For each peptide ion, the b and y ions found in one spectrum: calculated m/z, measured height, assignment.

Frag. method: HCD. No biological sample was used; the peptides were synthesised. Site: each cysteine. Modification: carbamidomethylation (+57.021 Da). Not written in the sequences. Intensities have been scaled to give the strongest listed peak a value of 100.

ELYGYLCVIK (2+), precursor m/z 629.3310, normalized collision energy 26
147.113 13 y1+
243.134 31 b2+
260.197 8 y2+
359.265 5 y3+
398.225 3 y6++
406.197 3 b3+
463.219 2 b4+
508.268 39 y8++
519.296 22 y4+
564.810 1 y9++
626.282 1 b5+
632.380 50 y5+
739.366 1 b6+
795.443 31 y6+
852.465 100 y7+
899.397 1 b7+
998.465 1 b8+
1015.528 80 y8+
1128.612 1 y9+

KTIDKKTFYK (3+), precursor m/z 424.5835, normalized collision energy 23
147.113 5 y1+
230.150 1 b2+
279.650 1 y4++
293.682 1 b5++
310.176 3 y2+
343.234 1 b3+
343.697 6 y5++
357.729 5 b6++
407.745 100 y6++
408.253 41 b7++
457.245 2 y3+
458.261 34 b4+
465.258 2 y7++
481.787 1 b8++
521.800 8 y8++
558.292 12 y4+
563.319 13 b9++
572.324 44 y9++
586.356 5 b5+
686.387 5 y5+
714.451 1 b6+
814.482 1 y6+
815.499 1 b7+
929.509 2 y7+

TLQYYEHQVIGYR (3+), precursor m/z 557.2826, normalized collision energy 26
175.119 8 y1+
215.139 43 b2+
343.198 12 b3+
395.204 14 y3+
436.741 11 y7++
501.262 8 y8++
508.288 16 y4+
532.246 3 b8++
582.793 27 y9++
607.356 8 y5+
664.325 77 y10++
728.354 100 y11++
735.415 8 y6+
784.896 7 y12++
872.474 8 y7+
1001.516 8 y8+
1164.580 4 y9+